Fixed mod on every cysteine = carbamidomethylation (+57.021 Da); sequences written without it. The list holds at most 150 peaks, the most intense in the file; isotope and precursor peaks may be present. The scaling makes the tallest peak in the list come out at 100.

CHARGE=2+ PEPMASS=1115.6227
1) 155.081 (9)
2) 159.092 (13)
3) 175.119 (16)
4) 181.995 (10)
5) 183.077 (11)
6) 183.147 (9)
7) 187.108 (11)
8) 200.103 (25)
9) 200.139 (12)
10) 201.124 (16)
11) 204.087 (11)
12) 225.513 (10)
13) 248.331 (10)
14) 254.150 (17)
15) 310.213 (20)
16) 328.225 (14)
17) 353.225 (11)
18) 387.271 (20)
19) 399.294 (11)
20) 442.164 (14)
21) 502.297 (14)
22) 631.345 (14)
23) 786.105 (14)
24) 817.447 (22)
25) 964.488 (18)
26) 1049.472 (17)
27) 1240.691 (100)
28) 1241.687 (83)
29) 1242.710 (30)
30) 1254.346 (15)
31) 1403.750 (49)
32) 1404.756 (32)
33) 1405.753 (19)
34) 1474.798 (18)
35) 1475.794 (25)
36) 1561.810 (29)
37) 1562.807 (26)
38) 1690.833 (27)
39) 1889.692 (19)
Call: LLTVLESAYPNVLSVEDLVR (confidence 99%)
Modifications: none | Chemical formula: C101H168N24O32 | Precursor mass error: +2.3 ppm | Share of listed intensity explained: 66% | Bonds covered: 11 of 19 | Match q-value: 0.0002 | Protein match: Winged helix-turn-helix domain-containing protein (RRG08_058177, A0AAE0Y298) | Taxon: Elysia crispata | Order not shown by the fragments: L1-T3, V4-L5, P10-L13, S14-V15, L18-V19
Peak labels: y11 1240.691, y11 isotope 1241.687, y12 1403.750, y12 isotope 1404.756, y14 1561.810, y15 1690.833, y14 isotope 1562.807, y13 isotope 1475.794, y7 817.447, b3-H2O 310.213, y3 387.271, y12 2nd isotope 1405.753, y13 1474.798, y1 175.119, internal TV 201.124, y5 631.345, b3 328.225, y4 502.297, internal SV 187.108

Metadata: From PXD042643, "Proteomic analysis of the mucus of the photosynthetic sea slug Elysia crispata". The sample comes from Elysia crispata. Enzymatic digestion was performed using trypsin. Instrument = Q Exactive; fragmentation = HCD.